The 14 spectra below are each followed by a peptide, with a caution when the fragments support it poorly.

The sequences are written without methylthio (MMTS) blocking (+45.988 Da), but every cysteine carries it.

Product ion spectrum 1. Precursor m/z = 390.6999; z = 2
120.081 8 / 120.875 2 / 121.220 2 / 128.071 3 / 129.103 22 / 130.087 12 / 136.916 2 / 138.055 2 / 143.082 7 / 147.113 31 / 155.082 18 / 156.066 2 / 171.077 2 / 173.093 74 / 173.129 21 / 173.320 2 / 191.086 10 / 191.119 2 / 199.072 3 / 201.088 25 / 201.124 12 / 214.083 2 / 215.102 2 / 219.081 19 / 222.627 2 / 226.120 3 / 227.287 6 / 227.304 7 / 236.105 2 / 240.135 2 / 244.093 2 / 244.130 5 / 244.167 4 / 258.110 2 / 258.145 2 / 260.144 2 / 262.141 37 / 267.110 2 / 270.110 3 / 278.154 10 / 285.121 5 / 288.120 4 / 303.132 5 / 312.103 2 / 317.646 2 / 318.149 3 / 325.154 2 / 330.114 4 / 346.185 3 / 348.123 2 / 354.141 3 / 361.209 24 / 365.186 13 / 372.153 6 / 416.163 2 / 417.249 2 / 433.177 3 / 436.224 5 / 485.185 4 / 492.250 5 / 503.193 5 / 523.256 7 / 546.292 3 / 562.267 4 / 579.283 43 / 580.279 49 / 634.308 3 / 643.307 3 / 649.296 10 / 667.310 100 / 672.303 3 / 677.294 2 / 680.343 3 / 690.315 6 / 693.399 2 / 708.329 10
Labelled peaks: no assignments
Match: unassigned

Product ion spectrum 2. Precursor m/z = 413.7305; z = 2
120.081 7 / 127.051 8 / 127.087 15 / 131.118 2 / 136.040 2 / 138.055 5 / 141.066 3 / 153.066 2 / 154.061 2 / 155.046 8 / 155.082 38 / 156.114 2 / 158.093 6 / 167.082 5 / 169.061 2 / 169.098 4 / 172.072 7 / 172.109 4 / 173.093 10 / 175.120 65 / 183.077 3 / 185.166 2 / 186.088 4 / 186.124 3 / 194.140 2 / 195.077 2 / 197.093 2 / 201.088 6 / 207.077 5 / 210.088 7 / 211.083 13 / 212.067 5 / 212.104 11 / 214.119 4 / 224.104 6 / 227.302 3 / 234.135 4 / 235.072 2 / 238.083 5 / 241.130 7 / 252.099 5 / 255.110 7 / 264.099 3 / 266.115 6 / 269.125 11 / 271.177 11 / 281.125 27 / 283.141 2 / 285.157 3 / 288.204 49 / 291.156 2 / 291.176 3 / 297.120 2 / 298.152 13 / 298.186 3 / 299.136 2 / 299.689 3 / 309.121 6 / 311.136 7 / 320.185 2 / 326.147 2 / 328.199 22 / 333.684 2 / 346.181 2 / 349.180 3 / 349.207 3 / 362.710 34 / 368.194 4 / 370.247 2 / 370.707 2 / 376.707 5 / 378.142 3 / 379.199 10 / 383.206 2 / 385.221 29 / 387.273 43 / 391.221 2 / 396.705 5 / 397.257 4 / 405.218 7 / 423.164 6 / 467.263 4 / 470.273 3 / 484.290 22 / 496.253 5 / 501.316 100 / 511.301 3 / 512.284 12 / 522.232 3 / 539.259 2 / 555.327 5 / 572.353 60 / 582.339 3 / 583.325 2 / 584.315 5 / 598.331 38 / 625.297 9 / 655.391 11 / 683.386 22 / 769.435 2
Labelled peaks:
m/z 501.316: y5
m/z 175.120: y1
m/z 387.273: y3
m/z 484.290: y5-NH3
m/z 298.152: a3
m/z 211.083: b2-H2O
m/z 269.125: internal NPG
m/z 212.104: internal PGG
m/z 405.218: prec-NH3^2
m/z 309.121: b3-NH3
m/z 423.164: b5-NH3
m/z 158.093: y1-NH3
m/z 212.067: b2-NH3
m/z 299.689: y6^2
m/z 291.176: y6-NH3^2
m/z 326.147: b3
m/z 370.247: y3-NH3
Match: NNPGGLVR (0.20) or NNPGGVLR (0.10)
These differ by one swap of neighbours.

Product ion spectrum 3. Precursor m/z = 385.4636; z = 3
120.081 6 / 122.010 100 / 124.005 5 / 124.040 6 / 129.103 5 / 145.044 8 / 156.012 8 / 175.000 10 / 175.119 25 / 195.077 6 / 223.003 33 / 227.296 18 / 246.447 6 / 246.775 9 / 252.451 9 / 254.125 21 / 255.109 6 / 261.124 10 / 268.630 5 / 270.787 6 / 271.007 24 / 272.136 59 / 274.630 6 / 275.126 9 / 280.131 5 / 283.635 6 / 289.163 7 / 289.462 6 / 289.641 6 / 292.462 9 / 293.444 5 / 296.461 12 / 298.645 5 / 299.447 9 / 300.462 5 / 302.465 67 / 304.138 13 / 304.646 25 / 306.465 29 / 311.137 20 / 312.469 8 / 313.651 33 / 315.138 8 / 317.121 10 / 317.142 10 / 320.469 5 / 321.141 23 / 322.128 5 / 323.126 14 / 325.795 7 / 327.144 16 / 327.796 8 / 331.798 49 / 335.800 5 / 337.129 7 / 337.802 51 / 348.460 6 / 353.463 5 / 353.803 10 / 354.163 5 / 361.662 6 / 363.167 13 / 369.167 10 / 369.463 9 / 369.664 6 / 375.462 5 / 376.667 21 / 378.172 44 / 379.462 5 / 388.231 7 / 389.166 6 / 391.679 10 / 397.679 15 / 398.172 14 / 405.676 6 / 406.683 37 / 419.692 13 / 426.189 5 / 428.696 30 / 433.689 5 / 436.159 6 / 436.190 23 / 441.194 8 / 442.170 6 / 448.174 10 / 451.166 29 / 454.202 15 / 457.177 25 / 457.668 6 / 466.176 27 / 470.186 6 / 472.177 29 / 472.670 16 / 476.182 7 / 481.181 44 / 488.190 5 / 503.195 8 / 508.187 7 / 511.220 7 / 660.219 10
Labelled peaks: no assignments
Match: no confident match

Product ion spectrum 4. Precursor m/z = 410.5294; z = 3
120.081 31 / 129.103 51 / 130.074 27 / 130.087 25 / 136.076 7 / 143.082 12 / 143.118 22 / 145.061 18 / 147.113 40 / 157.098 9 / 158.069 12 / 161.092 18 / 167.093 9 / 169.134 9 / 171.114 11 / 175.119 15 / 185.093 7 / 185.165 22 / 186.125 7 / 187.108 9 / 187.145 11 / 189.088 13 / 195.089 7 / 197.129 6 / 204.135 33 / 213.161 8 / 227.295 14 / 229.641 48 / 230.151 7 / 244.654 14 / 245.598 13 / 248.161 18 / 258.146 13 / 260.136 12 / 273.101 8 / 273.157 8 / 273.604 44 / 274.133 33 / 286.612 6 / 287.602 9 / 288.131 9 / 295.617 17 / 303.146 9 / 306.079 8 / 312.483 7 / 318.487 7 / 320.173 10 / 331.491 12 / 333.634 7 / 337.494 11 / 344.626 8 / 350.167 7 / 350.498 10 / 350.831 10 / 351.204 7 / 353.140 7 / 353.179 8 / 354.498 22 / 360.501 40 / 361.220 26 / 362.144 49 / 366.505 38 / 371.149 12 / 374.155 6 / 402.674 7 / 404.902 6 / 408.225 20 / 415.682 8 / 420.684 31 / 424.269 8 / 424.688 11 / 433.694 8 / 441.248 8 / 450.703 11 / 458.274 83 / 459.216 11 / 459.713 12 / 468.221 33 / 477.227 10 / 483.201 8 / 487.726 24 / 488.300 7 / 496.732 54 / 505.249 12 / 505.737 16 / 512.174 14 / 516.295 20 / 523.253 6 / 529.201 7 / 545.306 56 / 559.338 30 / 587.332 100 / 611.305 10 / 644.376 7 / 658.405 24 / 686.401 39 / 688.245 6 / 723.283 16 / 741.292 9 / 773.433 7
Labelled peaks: no assignments
Match: not identified

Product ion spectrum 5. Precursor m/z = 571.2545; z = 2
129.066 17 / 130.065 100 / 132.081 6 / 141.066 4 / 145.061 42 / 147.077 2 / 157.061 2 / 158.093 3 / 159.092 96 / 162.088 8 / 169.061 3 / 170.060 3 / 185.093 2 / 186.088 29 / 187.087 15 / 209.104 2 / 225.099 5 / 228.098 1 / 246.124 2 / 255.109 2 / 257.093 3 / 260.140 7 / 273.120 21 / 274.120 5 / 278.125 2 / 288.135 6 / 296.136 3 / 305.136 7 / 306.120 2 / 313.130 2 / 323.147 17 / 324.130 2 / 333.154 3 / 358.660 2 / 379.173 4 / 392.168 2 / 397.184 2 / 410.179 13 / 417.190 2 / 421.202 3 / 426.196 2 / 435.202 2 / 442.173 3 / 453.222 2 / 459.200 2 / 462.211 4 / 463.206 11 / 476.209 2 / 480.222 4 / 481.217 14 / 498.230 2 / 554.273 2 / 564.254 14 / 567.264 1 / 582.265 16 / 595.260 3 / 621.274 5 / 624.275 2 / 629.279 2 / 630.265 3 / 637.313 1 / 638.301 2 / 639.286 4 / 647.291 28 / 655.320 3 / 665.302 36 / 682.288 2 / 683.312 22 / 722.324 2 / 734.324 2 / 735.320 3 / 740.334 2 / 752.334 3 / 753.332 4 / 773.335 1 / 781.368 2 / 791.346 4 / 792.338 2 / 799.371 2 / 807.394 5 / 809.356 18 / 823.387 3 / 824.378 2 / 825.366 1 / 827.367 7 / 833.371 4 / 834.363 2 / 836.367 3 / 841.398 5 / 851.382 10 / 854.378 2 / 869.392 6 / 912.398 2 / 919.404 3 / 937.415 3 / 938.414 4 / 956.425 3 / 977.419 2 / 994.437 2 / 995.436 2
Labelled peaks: no assignments
Match: not identified

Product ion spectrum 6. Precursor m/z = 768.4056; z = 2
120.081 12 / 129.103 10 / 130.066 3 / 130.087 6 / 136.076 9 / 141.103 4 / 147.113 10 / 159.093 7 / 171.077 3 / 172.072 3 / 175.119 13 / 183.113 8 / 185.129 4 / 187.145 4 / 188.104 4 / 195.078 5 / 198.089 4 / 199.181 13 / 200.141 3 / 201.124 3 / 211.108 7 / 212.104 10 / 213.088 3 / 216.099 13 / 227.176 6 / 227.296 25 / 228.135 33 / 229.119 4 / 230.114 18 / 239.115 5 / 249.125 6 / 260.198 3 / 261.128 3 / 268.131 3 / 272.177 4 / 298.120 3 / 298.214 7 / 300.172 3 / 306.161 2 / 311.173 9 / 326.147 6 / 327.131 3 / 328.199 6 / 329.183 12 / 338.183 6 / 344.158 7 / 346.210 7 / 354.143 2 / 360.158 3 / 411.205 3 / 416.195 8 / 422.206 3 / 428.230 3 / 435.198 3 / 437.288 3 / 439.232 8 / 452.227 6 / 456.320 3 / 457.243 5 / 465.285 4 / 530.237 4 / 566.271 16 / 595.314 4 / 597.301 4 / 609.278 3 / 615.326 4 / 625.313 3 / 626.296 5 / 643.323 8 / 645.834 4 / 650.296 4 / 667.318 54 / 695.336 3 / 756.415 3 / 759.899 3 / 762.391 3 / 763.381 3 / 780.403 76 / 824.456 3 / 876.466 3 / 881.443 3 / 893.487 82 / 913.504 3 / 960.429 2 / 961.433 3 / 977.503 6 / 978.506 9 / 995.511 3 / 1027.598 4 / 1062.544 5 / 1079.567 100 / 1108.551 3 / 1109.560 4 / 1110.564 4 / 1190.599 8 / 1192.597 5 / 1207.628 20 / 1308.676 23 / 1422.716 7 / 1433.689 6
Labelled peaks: no assignments
Match: not identified

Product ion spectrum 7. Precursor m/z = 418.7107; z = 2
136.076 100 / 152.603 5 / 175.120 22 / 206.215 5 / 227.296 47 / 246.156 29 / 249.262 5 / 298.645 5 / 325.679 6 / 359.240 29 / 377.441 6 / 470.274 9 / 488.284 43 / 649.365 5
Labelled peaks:
m/z 246.156: y2
m/z 359.240: y3
m/z 175.120: y1
Match: CKEAIAR (0.60)

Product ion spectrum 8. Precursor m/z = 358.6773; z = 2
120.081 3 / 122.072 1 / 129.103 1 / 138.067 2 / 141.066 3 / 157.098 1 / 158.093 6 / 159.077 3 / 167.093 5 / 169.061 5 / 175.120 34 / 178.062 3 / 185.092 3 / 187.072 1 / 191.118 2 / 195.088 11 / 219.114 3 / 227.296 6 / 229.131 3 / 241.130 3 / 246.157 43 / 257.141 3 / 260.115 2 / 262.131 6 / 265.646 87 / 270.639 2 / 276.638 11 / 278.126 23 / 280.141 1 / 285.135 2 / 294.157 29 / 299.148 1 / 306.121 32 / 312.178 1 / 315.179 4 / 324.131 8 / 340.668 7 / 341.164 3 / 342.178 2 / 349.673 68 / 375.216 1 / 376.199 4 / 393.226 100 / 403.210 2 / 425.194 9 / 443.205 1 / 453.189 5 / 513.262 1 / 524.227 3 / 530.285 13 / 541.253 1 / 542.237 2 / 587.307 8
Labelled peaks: no assignments
Match: unknown

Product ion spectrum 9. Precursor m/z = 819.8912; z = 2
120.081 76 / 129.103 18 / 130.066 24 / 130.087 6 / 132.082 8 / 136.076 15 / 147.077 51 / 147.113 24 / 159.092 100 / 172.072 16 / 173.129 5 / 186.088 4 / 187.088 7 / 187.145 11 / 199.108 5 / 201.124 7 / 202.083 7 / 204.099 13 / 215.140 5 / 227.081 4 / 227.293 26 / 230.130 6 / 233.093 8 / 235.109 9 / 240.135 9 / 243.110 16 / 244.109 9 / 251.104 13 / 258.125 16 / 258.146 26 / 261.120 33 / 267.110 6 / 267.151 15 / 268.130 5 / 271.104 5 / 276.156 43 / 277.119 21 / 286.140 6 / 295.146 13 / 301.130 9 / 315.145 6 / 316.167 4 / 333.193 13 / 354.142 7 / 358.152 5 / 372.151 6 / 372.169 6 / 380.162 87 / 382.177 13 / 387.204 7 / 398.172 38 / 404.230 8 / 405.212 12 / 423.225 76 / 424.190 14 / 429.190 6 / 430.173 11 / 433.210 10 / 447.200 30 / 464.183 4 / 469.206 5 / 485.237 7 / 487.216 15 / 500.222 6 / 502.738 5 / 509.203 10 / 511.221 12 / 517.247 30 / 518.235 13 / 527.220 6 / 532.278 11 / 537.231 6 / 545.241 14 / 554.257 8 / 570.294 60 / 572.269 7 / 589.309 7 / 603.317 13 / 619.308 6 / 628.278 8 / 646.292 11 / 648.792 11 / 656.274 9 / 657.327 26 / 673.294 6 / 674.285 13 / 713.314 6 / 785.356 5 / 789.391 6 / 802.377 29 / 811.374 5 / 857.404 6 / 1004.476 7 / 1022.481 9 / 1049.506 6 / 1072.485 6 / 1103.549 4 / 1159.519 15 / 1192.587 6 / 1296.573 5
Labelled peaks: no assignments
Match: unassigned

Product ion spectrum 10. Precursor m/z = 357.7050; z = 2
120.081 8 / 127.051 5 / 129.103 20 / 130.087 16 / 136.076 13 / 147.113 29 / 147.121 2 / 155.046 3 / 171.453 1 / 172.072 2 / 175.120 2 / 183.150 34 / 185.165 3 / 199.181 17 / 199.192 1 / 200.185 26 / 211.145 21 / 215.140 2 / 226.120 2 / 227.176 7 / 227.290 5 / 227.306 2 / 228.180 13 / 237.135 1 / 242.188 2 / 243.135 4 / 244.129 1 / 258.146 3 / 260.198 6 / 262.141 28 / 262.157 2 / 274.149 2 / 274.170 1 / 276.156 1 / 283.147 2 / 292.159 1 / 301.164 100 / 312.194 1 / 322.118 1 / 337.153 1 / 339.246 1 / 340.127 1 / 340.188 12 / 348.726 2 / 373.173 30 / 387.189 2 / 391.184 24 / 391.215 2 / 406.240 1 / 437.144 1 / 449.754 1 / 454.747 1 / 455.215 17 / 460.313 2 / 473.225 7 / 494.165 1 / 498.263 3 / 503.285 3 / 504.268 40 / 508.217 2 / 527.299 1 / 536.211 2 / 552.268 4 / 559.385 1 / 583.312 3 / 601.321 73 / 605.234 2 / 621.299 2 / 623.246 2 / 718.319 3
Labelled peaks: no assignments
Match: not identified

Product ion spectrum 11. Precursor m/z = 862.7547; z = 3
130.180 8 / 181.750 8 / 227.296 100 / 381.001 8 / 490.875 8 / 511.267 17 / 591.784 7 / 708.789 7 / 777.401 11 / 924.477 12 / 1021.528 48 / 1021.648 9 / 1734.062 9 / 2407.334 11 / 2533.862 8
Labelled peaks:
m/z 1021.528: y9
m/z 511.267: y9^2
m/z 924.477: y8
m/z 777.401: y7
Match: SAISNSFLLDDDSSIPFSLDDISK (0.60)

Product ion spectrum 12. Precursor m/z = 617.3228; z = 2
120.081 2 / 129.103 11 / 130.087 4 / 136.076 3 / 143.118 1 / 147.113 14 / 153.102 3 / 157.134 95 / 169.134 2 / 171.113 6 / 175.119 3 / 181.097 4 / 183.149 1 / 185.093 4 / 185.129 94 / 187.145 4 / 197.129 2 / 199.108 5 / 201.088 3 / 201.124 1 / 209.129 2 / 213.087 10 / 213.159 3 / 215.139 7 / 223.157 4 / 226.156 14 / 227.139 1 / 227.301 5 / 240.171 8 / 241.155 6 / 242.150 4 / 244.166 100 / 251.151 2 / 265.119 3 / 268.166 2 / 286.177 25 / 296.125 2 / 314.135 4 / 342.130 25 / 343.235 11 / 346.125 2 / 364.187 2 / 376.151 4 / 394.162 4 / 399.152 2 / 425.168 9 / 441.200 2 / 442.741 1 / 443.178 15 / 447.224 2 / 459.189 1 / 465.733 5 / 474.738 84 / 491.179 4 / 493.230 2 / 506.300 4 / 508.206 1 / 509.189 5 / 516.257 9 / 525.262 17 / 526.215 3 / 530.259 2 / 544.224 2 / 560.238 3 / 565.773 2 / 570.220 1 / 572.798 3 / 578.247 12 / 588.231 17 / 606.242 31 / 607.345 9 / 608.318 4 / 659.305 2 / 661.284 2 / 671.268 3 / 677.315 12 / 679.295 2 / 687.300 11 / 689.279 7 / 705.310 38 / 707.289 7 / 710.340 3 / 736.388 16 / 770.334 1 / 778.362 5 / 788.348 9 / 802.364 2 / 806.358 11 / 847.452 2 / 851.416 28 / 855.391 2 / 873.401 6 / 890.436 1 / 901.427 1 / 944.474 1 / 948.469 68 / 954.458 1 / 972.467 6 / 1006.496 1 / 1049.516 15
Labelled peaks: no assignments
Match: unidentified

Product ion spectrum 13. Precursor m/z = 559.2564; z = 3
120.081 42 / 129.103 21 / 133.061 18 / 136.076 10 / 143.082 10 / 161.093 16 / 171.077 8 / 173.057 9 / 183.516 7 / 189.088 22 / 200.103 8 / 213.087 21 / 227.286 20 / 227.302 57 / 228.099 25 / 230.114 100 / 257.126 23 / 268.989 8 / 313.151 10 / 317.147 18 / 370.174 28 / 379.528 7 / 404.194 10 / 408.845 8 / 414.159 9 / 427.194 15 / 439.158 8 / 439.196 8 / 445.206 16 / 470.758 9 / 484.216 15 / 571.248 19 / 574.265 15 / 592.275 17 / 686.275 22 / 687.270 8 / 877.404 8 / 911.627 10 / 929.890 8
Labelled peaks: no assignments
Match: not identified

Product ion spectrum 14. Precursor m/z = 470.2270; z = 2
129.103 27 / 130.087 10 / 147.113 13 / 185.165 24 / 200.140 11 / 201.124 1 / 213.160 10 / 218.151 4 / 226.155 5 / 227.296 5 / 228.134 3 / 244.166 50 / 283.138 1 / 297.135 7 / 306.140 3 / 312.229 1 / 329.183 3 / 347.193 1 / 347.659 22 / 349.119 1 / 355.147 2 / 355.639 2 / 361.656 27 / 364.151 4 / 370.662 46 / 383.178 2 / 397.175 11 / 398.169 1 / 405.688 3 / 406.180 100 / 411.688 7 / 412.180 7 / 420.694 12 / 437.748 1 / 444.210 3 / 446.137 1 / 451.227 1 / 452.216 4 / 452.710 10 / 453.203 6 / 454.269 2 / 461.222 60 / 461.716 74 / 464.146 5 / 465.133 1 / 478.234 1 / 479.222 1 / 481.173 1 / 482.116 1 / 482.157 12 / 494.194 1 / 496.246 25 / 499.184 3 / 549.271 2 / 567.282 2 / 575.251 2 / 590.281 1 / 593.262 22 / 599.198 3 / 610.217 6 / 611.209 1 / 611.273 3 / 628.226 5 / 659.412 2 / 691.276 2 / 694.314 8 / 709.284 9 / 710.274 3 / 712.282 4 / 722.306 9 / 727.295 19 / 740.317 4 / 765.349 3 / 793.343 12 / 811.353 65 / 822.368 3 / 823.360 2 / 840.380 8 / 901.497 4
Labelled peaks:
m/z 406.180: y7^2
m/z 461.716: prec-NH3^2
m/z 811.353: y7
m/z 461.222: prec-H2O^2
m/z 129.103: y1-H2O
m/z 361.656: b6^2
m/z 593.262: b5
m/z 147.113: y1
m/z 793.343: b7
m/z 397.175: b7^2
m/z 200.140: y2-H2O
m/z 130.087: y1-NH3
m/z 722.306: b6
m/z 694.314: a6
m/z 297.135: b5^2
m/z 218.151: y2
m/z 329.183: y3-H2O
m/z 765.349: a7
m/z 549.271: y5-H2O
m/z 575.251: b5-H2O
m/z 567.282: y5
m/z 201.124: y2-NH3
m/z 347.193: y3
Match: KEDYGEAK (0.30)

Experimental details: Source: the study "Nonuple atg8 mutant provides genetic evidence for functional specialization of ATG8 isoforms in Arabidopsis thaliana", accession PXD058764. The material is from Arabidopsis thaliana. Experimental condition: strain: Col-0; material: seedlings, 7-day-old; extract: streptavidin pull-down of biotinylated proteins, on-bead trypsin digest. For digestion, trypsin was used. The instrument was Orbitrap Exploris 480, and the fragmentation method was HCD.